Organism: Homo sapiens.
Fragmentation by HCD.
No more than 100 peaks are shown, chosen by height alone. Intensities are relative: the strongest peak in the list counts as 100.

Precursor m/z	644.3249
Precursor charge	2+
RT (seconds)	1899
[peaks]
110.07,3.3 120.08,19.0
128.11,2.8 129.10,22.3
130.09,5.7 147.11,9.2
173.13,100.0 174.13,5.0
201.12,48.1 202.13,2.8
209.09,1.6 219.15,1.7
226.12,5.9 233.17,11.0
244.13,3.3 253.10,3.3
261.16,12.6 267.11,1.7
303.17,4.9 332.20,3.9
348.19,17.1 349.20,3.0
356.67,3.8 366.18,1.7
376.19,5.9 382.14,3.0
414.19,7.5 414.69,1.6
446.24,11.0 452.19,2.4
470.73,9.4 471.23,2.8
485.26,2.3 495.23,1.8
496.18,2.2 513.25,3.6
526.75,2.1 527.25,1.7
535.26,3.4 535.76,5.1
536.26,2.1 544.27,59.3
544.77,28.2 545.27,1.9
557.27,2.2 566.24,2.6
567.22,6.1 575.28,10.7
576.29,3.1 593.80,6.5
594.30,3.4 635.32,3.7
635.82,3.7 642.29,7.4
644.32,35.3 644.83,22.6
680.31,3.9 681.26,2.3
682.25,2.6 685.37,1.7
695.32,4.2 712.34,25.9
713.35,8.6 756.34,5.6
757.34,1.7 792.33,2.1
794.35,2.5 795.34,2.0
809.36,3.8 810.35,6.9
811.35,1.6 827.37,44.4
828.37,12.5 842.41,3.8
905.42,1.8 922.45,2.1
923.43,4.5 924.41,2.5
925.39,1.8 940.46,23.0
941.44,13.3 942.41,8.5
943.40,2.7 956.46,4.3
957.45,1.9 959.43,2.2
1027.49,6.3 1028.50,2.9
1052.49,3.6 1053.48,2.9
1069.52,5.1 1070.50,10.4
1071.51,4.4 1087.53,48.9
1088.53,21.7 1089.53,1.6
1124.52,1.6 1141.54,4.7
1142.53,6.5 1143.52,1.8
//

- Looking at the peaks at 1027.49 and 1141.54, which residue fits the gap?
  gap=114.05; residue=asparagine (N); residue mass=114.04

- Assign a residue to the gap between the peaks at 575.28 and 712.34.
  The two peaks differ by 137.06; this matches histidine (H), residue mass 137.06.

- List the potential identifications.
  TVFLDHENANK
Assignment confidence: 0.99

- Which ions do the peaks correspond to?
  a2 at 173.13 | y9(2+) at 544.27 | y9 at 1087.53 | b2 at 201.12 | y7 at 827.37 | p(2+) at 644.32 | y9(2+)+i at 544.77 | y6 at 712.34 | y8 at 940.46 | p(2+)+i at 644.83 | y1-18 at 129.10 | y9+i at 1088.53 | imm. F at 120.08 | b3 at 348.19 | y2 at 261.16 | y7+i at 828.37 | y4 at 446.24 | y5 at 575.28 | y9-17 at 1070.50 | y8(2+) at 470.73 | y1 at 147.11 | y6+i at 713.35 | y7(2+) at 414.19 | y7-17 at 810.35 | y10(2+) at 593.80 | b9 at 1027.49 | FLD internal at 376.19 | y1-17 at 130.09 | y9-17(2+) at 535.76 | y9-18 at 1069.52 | a2+i at 174.13 | b10 at 1141.54 | y8-17 at 923.43 | y9-17+i at 1071.51 | b8 at 956.46 | y6-17 at 695.32 | y3 at 332.20 | y7-18 at 809.36 | y6(2+) at 356.67 | b7 at 842.41 | p-18(2+) at 635.32 | p-18(2+)+i at 635.82 | FLDH internal at 513.25 | y10(2+)+i at 594.30 | y9-18(2+) at 535.26 | y2-17 at 244.13 | DH internal at 253.10 | imm. H at 110.07 | b3+i at 349.20 | DHE internal at 382.14 | b9+i at 1028.50 | y8(2+)+i at 471.23 | b2+i at 202.13 | HENA internal at 452.19 | y5-18 at 557.27 | DHEN internal at 496.18 | y8-18 at 922.45 | y9-17(2+)+i at 536.26 | y9(2+)+2i at 545.27 | b8+i at 957.45 | LDHE internal at 495.23 | HE internal at 267.11 | LDH internal at 366.18 | y9+2i at 1089.53 | y7-17+i at 811.35 | y7(2+)+i at 414.69

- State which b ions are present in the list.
  b2, b3, b7, b8, b9 and b10.

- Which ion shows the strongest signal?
  The ion a2 gives the peak at m/z 173.13; it corresponds to the first 2 residues (TV), charge 1+, minus CO.